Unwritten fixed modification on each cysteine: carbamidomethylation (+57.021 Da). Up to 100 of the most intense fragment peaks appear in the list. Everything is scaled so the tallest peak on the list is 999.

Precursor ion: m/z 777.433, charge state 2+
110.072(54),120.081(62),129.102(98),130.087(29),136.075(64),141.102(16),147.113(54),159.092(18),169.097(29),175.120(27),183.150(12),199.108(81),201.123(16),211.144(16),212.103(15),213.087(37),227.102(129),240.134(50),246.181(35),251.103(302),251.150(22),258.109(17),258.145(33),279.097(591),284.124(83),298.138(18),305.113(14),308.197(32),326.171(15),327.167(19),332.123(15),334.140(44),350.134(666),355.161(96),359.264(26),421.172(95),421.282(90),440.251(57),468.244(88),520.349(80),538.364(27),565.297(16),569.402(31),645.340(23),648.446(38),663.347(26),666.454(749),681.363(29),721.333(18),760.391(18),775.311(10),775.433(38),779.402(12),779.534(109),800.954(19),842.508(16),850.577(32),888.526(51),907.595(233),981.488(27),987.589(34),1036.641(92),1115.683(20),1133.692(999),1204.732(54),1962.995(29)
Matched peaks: y1+ +K (147.113), y2+ +V (246.181), y3+ +L (359.264), y5+ +PL (569.402), y6+ +P (666.454), y7+ +L (779.534), y8+ +A (850.577), y9+ +G (907.595), y10+ +E (1036.641), y11+ +P (1133.692), y12+ +A (1204.732), b2+ +DY (279.097), b3+ +A (350.134), b4+ +A (421.172), y1-H2O+ (129.102), y1-NH3+ (130.087), y11-H2O+ (1115.683), b3-H2O+ (332.123), a2+ (251.103), int. AP-CO (141.102), int. AP (169.097), int. LP-CO (183.150), int. PE-CO (199.108), int. LP (211.144), int. PE (227.102), int. AAP (240.134), int. EGA (258.109), int. PEG (284.124), int. APE (298.138), int. LPP (308.197), int. APEG (355.161), int. LPPL (421.282), int. PEGAL (468.244), int. PPLLV (520.349), int. PEGALP (565.297), Imm-Y (136.075)
Best match: DYAAPEGALPPLLVK (prob. 0.99)
PTMs: none
Intensity explained: 86%
Bonds covered: 12 of 14
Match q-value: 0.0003
Organism: Nematostella vectensis
Precursor neutral mass: 1552.851 Da

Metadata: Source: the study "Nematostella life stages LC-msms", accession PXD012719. The analysed material came from Nematostella vectensis. Digestion was done with trypsin. Acquired on Q Exactive. Note that fragments of known charge are reported as if singly charged.